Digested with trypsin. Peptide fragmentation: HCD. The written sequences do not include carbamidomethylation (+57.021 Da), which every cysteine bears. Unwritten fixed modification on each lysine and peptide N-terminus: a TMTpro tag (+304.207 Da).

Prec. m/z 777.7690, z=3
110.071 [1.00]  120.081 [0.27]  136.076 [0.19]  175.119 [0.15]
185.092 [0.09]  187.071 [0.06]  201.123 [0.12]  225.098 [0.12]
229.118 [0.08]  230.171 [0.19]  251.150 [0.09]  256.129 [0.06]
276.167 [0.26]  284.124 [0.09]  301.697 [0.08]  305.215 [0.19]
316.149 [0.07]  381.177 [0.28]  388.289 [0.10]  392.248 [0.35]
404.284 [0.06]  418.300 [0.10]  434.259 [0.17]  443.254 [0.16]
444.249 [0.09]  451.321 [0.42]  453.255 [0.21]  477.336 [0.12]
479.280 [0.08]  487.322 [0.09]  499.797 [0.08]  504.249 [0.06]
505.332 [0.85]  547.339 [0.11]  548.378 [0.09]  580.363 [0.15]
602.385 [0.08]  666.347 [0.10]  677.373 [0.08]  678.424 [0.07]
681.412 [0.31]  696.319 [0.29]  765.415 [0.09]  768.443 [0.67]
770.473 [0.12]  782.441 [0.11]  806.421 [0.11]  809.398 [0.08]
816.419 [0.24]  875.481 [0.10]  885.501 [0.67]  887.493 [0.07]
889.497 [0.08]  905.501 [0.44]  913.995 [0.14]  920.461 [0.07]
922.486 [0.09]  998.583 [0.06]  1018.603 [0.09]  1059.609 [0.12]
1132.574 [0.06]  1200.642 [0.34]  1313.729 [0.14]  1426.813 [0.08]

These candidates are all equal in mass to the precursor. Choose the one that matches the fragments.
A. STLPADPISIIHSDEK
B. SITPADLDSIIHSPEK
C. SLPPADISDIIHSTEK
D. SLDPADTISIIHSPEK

The answer is C.

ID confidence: probable, 90%
Peak assignments: 110.071 = immonium H | 505.332 = b_2 | 768.443 = y_4 | 885.501 = b_6 | 905.501 = y_5 | 451.321 = y_1 | 392.248 = b_1 | 1200.642 = b_9 | 681.412 = y_3 | 381.177 = PPAD internal | 453.255 = y_5²⁺ | 305.215 = tag ion | 580.363 = y_2 | 913.995 = y_14²⁺ | 1313.729 = b_10 | 477.336 = a_2 | 770.473 = b_5 | 225.098 = HS internal | 201.123 = IS internal | 782.441 = b_12²⁺ | 444.249 = y_5-H2O²⁺ | 284.124 = PAD internal | 487.322 = b_2-H2O | 251.150 = IH internal | 1426.813 = b_11 | 602.385 = b_3 | 229.118 = DI internal | 887.493 = y_5-H2O | 316.149 = DIS internal | 187.071 = AD internal | 998.583 = b_7